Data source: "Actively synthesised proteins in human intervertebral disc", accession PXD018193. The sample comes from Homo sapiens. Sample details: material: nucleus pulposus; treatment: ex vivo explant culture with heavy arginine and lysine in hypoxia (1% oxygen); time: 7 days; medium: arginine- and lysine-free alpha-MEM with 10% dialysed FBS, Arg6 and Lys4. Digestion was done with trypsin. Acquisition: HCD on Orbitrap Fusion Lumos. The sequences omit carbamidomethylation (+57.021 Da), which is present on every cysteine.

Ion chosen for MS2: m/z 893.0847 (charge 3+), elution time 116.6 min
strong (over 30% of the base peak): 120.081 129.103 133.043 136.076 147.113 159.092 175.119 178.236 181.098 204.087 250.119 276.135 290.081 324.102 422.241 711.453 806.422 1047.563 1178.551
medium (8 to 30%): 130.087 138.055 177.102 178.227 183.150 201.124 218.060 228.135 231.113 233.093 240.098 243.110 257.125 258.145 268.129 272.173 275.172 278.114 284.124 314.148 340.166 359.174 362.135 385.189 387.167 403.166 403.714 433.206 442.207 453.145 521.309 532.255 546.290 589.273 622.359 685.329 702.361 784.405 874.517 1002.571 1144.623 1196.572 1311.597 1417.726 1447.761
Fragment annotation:
147.113 → y1
275.172 → y2
422.241 → y3
521.309 → y4
622.359 → y5
1196.572 → y11
1311.597 → y12
314.148 → b3
442.207 → b4
589.273 → b5
702.361 → b6
129.103 → y1-H2O
130.087 → y1-NH3
258.145 → y2-NH3
806.422 → y6-H2O
403.714 → y6-H2O 2+
1178.551 → y11-H2O
685.329 → b6-NH3
784.405 → b7-NH3
201.124 → TV internal
243.110 → NQ internal
257.125 → QQ internal
276.135 → QF internal
290.081 → CE internal
324.102 → YC internal
403.166 → CEI internal
453.145 → YCE internal
120.081 → Imm-F
133.043 → Imm-C(cam)
136.076 → Imm-Y
159.092 → Imm-W
Matches:
* ANQQFLVYCEIDGSGNGW(+15.99)TVFQK [fair]
Neutral mass: 2676.232 Da